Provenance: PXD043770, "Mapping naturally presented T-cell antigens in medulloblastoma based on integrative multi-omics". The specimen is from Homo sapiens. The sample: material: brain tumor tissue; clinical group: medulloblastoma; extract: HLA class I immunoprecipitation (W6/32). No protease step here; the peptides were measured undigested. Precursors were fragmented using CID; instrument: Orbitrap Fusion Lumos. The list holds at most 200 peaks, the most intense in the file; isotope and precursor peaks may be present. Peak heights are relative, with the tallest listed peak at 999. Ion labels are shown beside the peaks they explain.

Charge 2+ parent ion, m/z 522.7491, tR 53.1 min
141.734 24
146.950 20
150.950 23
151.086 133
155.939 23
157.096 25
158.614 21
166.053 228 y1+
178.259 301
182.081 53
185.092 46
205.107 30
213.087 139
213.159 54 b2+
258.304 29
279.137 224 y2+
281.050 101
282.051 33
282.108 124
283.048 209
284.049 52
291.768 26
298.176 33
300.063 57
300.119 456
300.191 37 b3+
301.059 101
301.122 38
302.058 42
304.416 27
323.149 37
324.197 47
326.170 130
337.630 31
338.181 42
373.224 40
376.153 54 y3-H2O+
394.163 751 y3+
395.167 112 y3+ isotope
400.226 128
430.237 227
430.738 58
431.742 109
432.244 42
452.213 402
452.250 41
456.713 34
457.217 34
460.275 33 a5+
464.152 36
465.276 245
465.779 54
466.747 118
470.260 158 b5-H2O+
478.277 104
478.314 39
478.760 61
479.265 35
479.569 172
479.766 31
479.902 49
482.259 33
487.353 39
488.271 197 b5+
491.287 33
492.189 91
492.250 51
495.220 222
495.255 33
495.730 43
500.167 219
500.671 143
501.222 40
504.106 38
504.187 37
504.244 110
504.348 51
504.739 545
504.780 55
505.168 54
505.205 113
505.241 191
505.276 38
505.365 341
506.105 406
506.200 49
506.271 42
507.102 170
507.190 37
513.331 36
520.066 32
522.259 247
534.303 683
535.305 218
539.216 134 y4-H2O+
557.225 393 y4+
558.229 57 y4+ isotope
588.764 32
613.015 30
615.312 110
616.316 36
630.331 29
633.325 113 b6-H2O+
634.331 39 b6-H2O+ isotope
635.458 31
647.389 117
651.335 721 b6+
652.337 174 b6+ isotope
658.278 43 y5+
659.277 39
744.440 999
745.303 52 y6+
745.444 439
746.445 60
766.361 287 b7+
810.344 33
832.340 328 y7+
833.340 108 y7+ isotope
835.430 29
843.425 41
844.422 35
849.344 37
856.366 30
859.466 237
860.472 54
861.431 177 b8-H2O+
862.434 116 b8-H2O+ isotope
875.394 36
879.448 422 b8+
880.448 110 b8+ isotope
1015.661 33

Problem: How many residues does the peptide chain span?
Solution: It contains 9 residues.

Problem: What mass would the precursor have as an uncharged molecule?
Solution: 1043.484 Da; that is (m/z − 1.00728) times 2.

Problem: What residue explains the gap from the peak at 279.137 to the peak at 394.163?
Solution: Spacing 115.026 -> aspartate (D), residue mass 115.027.

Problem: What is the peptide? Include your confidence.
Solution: LVSSTYDLM(+15.99) (firm, 99%)
Likely interfering peptide: SPDPLPVRY (2+, m/z 522.28): y1+ (182.081), b2+ (185.092), b3+ (300.119), y2+ (338.181), y4+ (534.303), y5+ (647.389), y6+ (744.440), y7+ (859.466)